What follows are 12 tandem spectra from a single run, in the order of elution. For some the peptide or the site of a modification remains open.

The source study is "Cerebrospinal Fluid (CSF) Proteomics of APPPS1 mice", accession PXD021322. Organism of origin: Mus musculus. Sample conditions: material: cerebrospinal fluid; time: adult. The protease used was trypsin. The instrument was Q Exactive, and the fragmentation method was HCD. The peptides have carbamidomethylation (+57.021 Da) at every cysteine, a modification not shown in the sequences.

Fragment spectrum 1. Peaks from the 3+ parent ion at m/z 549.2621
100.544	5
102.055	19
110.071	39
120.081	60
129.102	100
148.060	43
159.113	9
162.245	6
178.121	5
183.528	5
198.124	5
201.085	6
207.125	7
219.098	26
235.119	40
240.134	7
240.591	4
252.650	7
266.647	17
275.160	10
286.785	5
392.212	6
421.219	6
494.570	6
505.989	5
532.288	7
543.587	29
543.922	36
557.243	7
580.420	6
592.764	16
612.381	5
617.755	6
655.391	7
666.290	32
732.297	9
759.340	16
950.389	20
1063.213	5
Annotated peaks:
148.060,y1 +E
219.098,y2 +A
950.389,y8
617.755,y10(2+) +HF
666.290,y11(2+) +P
759.340,y13(2+) +SV
275.160,b5(2+)
392.212,b7(2+) +FS
201.085,y2-H2O
198.124,b2-H2O
532.288,b5-NH3
266.647,b5-NH3(2+)
543.587,precursor-NH3(3+)
207.125,internal PH-CO
235.119,internal PH
421.219,internal SVPH
102.055,immonium E
110.071,immonium H
120.081,immonium F
543.922,precursor-NH3(3+)+i
Match: KSVPHFSEEEKEAE (0.99)

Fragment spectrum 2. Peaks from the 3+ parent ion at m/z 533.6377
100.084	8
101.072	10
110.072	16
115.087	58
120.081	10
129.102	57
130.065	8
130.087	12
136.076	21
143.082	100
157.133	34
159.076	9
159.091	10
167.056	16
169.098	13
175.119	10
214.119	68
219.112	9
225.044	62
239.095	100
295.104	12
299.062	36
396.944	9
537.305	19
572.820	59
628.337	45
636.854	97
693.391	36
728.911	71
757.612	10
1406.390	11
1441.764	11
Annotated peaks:
537.305,y9(2+)
572.820,y10(2+) +A
636.854,y11(2+) +Q
693.391,y12(2+) +I
728.911,y13(2+) +A
143.082,b2 +AA
214.119,b3 +A
129.102,y1-H2O
130.087,y1-NH3
628.337,y11-NH3(2+)
115.087,a2
101.072,immonium Q
Match: AAAIQAISLDADRRK (0.90)

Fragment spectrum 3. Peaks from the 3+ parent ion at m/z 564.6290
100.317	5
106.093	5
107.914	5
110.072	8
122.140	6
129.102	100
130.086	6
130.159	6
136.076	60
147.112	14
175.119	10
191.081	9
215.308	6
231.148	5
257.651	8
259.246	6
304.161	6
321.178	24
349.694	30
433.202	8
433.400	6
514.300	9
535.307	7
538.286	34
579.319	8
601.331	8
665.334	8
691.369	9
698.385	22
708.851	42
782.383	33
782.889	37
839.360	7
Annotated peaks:
175.119,y1 +R
304.161,y2 +E
433.202,y3 +E
579.319,y10(2+)
665.334,y12(2+) +GD
708.851,y13(2+) +S
782.383,y14(2+) +F
782.889,y14(2+)+i
Match: KFSGDVVLAARDEER (0.99)

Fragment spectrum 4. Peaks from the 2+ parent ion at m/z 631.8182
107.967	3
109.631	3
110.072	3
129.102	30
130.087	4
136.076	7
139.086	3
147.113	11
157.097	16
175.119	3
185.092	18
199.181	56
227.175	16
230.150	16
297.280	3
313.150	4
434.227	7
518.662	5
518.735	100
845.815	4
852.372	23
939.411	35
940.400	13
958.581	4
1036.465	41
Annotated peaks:
147.113,y1 +K
434.227,y4 +TGE
852.372,y8
939.411,y9 +S
1036.465,y10 +P
518.735,y10(2+)
227.175,b2 +LL
129.102,y1-H2O
130.087,y1-NH3
199.181,a2
157.097,internal PS-CO
185.092,internal PS
Match: LLPSSMEATGEK (0.90)

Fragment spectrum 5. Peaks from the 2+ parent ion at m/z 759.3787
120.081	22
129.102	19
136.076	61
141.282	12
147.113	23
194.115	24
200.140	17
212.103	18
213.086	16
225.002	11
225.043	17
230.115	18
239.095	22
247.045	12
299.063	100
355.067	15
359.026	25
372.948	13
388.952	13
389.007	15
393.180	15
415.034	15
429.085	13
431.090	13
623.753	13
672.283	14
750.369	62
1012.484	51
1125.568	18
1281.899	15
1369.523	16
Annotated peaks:
147.113,y1 +K
1012.484,y10
1125.568,y11 +L
230.115,b2 +QT
393.180,b3 +Y
129.102,y1-H2O
212.103,b2-H2O
213.086,b2-NH3
750.369,precursor-H2O(2+)
120.081,immonium F
136.076,immonium Y
Match: QTYLSSGTEFSAVK (0.90)

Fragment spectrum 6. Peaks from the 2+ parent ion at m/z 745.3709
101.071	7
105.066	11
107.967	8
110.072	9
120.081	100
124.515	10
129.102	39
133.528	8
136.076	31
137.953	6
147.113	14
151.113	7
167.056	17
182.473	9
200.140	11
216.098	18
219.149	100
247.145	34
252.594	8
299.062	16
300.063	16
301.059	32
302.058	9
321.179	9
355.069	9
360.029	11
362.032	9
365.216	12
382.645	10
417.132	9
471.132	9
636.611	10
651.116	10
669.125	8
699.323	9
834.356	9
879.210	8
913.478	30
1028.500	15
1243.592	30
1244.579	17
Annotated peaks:
147.113,y1 +K
365.216,y3 +FA
913.478,y8
1028.500,y9 +D
1243.592,y11 +SQ
247.145,b2 +FV
129.102,y1-H2O
200.140,y2-H2O
219.149,a2
216.098,internal SQ
101.071,immonium Q
120.081,immonium F
136.076,immonium Y
Match: FVSQDTGNLYFAK (0.90)

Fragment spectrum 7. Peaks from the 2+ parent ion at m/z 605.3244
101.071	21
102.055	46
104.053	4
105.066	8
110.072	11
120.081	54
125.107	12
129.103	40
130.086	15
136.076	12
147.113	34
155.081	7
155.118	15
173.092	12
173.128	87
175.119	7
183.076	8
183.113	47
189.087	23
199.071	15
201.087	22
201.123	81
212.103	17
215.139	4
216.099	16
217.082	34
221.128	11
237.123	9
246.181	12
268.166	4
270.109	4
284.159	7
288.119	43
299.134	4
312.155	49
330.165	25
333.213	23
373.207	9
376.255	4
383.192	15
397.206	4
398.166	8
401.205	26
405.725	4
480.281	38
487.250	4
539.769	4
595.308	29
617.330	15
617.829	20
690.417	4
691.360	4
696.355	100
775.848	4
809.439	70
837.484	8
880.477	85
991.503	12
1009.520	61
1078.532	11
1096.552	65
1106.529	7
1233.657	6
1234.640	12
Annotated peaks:
147.113,y1 +K
246.181,y2 +V
333.213,y3 +S
480.281,y4 +F
595.308,y5 +D
696.355,y6 +T
809.439,y7 +L
880.477,y8 +A
1009.520,y9 +E
1096.552,y10 +S
201.123,b2 +LS
330.165,b3 +E
401.205,b4 +A
129.103,y1-H2O
130.086,y1-NH3
991.503,y9-H2O
1078.532,y10-H2O
539.769,y10-H2O(2+)
183.113,b2-H2O
312.155,b3-H2O
383.192,b4-H2O
173.128,a2
373.207,a4
173.092,internal EA-CO
183.076,internal EA-H2O
189.087,internal SE-CO
199.071,internal SE-H2O
201.087,internal EA
215.139,internal LT
217.082,internal SE
270.109,internal SEA-H2O
288.119,internal SEA
102.055,immonium E
120.081,immonium F
Match: LSEALTDFSVK (0.99)

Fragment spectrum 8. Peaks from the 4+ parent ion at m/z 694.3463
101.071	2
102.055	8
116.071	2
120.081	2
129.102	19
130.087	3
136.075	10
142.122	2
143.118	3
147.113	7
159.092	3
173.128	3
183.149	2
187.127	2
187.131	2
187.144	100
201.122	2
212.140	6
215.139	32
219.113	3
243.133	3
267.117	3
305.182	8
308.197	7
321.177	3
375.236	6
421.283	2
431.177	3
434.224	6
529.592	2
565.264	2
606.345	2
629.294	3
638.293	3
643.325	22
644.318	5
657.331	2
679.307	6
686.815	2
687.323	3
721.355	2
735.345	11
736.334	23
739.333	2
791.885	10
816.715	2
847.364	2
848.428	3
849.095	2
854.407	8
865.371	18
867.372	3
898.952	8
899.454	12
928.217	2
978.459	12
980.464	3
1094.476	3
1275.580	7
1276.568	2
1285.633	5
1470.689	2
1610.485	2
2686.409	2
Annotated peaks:
147.113,y1 +K
305.182,y3 +SA
434.224,y4 +E
565.264,y5 +M
679.307,y6 +N
736.334,y7 +G
865.371,y8 +E
978.459,y9 +I
1285.633,y12 +PPI
643.325,y12(2+)
215.139,b2 +TI
529.592,b14(3+)
898.952,b16(2+) +PI
129.102,y1-H2O
130.087,y1-NH3
201.122,y2-NH3
847.364,y8-H2O
187.144,a2
243.133,internal IE
308.197,internal PPI
421.283,internal PPII
431.177,internal LSDD
102.055,immonium E
159.092,immonium W
899.454,b16(2+)+i
Match: TILSDDWKDAKTDPPIIEGNMESAK (0.90)

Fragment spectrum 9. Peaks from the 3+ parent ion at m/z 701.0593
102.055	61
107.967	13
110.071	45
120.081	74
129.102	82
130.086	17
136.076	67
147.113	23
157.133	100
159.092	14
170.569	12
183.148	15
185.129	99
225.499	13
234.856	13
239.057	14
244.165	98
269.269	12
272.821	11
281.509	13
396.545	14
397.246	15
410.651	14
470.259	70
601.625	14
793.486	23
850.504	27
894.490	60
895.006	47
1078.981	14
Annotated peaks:
147.113,y1 +K
244.165,y2 +P
470.259,y4 +PE
793.486,y7 +PLL
397.246,y7(2+)
850.504,y8 +G
894.490,y16(2+)
185.129,b2 +AL
129.102,y1-H2O
130.086,y1-NH3
157.133,a2
102.055,immonium E
Match: ALEPLEKDNQLGPLLPEPK (0.90)

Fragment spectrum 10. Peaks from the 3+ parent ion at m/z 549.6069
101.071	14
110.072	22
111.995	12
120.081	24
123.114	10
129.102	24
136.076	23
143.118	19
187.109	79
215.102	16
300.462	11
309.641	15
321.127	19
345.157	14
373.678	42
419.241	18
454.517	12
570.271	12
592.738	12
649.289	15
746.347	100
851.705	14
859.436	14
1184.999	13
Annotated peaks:
419.241,y3 +FPR
649.289,y5 +DD
746.347,y6 +P
373.678,y6(2+)
859.436,y7 +L
215.102,b2 +DV
187.109,a2
101.071,immonium Q
120.081,immonium F
Match: DVSTSQAVLPDDFPR (0.90)

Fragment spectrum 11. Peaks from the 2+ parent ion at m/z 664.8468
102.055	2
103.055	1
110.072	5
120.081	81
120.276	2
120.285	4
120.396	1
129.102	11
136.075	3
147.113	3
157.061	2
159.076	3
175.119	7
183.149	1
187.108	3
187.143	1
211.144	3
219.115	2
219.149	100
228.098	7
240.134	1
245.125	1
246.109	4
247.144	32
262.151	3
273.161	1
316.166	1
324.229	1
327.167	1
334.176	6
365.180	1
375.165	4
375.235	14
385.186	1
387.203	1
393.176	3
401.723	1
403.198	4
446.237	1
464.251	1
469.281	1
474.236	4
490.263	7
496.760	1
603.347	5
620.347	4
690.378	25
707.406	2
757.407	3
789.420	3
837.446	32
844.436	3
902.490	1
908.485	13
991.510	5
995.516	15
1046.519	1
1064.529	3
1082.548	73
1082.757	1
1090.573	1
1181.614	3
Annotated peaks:
175.119,y1 +R
262.151,y2 +S
375.235,y3 +L
490.263,y4 +D
603.347,y5 +L
690.378,y6 +S
837.446,y7 +F
908.485,y8 +A
995.516,y9 +S
1082.548,y10 +S
1181.614,y11 +V
247.144,b2 +FV
334.176,b3 +S
245.125,y2-NH3
446.237,y8-NH3(2+)
1064.529,y10-H2O
316.166,b3-H2O
403.198,b4-H2O
474.236,b5-H2O
219.149,a2
187.108,internal VS
219.115,internal AF
228.098,internal SSA-H2O
246.109,internal SSA
393.176,internal SSAF
120.081,immonium F
Match: FVSSAFSLDLSR (0.99)
Probably mixed in: TGEKYPLIVFSHGLGAFR, 3+, precursor 664.70. Ions: b2 159.076, y6 620.347, y7 757.407, y9 991.510, y10 1090.573

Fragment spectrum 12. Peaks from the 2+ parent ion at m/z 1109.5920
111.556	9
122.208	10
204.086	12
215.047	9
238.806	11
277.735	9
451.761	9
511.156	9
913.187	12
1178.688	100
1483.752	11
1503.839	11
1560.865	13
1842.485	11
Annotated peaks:
1178.688,y11
1503.839,y14 +PEV
1560.865,y15 +G
Match: SVDQDLGPEVPPENVLGALLR (0.60)